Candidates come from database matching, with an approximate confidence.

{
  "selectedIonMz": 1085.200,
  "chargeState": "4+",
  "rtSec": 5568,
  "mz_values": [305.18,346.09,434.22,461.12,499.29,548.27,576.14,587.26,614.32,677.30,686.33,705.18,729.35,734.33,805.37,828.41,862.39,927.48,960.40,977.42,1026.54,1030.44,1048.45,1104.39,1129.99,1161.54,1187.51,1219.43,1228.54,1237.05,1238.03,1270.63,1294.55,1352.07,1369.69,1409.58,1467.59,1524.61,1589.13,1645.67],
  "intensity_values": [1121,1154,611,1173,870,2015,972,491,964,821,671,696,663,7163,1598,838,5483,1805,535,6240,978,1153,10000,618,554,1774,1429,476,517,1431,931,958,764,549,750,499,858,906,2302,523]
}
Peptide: LQKEN(deam)DVVVEDVKDGDEDDDDVDDDDDEIADGAGENEASK
Confidence in the match: 98%
Modifications: deamidation on N5 | Matched intensity: 91% | Cleavages seen: 25 of 39 | Organism: Arabidopsis thaliana | Order not shown by the fragments: L1-E4, E10-D11, K13-D20, A38-K40
What each peak is: y(11) at 1048.45; y(7) at 734.33; y(10) at 977.42; y(9) at 862.39; b(28)++ at 1589.13; y(5) at 548.27; b(8) at 927.48; y(12) at 1161.54; y(8) at 805.37; b(22)++ at 1237.05; b(21)++ at 1187.51; internal-DDDD at 461.12; internal-DDD at 346.09; y(11)-H2O at 1030.44; y(3) at 305.18; b(9) at 1026.54; b(5) at 614.32; b(11) at 1270.63; b(27)++ at 1524.61; b(4) at 499.29; b(7) at 828.41; y(6) at 677.30; b(23)++ at 1294.55; b(12) at 1369.69; b(6) at 729.35; y(4) at 434.22; b(20)++ at 1129.99; b(24)++ at 1352.07; y(10)-NH3 at 960.40; b(29)++ at 1645.67; b(22)-NH3++ at 1228.54; b(25)++ at 1409.58

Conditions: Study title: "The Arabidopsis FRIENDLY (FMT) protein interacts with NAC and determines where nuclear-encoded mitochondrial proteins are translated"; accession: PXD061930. The sample was obtained from Arabidopsis thaliana. Experimental condition: material: seedlings; time: 8 days growth, 6 h biotin labelling; medium: liquid medium; extract: streptavidin-purified biotinylated proteins, on-bead trypsin digest. Peptides were generated by digestion with trypsin. Acquisition instrument: Q Exactive Plus.